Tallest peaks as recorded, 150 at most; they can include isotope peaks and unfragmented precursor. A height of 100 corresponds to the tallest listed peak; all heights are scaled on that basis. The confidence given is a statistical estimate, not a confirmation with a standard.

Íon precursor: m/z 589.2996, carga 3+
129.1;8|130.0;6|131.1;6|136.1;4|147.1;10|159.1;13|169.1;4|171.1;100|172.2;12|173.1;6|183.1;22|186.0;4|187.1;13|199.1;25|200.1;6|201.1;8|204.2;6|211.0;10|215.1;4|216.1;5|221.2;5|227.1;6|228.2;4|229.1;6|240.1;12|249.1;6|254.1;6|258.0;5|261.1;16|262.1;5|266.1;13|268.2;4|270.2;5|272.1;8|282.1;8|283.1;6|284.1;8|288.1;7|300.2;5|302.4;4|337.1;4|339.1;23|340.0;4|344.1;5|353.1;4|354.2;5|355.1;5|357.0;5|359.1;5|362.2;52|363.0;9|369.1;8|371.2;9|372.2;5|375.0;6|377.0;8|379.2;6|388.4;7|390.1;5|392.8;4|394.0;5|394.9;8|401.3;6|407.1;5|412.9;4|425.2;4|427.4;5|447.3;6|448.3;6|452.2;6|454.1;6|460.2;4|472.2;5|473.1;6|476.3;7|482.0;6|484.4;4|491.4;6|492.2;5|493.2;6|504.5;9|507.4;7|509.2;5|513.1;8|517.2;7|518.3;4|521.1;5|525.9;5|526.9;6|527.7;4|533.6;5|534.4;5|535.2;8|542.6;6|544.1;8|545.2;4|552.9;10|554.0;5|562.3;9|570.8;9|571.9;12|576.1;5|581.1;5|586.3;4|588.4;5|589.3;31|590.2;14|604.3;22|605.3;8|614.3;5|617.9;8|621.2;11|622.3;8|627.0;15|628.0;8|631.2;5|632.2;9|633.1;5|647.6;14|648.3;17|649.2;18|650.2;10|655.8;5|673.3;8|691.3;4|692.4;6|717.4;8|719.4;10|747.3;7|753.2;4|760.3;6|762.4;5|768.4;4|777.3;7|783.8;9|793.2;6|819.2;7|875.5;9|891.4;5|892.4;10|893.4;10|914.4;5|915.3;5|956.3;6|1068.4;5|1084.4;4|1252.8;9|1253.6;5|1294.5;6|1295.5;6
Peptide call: KAEALEAAIQNLS[+79.9663]EAK (0.55); or SSPQIPHKTYS[+79.9663]SILK (0.20)
Precursor neutral mass: 1764.877 Da
Marked peaks (first sequence):
147.1 y1
371.2 y6^2
1253.6 y11
719.4 y13^2
783.8 y14^2
1252.8 b12
627.0 b12^2
129.1 y1-H2O
183.1 b2-NH3
504.5 b10-H2O^2
513.1 b5 or b10^2

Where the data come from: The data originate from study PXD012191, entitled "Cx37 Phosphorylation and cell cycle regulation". Organism of origin: Mus musculus. Conditions of this sample: strain: iRin37-WT (rat insulinoma cell line); material: cells, immunoprecipitated Cx37 gel band; genotype: doxycycline-inducible wild type Cx37; time: 24 h doxycycline induction; extract: Cx37 immunoprecipitation, in-gel trypsin digest. The spectra were recorded on Orbitrap Fusion Lumos. Fragment tolerance: 0.5 m/z.